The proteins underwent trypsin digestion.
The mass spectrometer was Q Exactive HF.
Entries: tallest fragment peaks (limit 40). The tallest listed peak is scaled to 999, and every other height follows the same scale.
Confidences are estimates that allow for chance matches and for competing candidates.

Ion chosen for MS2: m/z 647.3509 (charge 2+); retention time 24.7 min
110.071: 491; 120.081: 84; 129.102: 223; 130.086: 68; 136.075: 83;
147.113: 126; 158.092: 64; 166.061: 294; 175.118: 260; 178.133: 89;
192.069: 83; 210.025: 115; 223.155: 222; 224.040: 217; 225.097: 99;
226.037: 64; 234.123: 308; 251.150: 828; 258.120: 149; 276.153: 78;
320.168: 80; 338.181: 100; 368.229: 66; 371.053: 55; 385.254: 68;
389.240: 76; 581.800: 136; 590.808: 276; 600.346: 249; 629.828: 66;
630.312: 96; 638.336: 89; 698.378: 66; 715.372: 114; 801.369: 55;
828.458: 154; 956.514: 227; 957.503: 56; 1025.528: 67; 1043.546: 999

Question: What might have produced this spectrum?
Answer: LHSQLDNTPLR
Confidence: 0.99

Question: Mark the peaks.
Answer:
m/z 1043.546: y(9)
m/z 251.150: b(2)
m/z 110.071: immonium H
m/z 590.808: y(10)²⁺
m/z 175.118: y(1)
m/z 600.346: y(5)
m/z 956.514: y(8)
m/z 223.155: a(2)
m/z 828.458: y(7)
m/z 581.800: y(10)-H2O²⁺
m/z 715.372: y(6)
m/z 338.181: b(3)
m/z 225.097: HS internal
m/z 638.336: precursor-H2O²⁺
m/z 320.168: b(3)-H2O
m/z 385.254: y(3)
m/z 1025.528: y(9)-H2O
m/z 368.229: y(3)-NH3
m/z 158.092: y(1)-NH3

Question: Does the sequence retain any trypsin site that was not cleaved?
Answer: Missed sites: 0.

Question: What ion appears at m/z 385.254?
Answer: Assignment for m/z 385.254: y(3), i.e. the last 3 residues (PLR), charge 1+.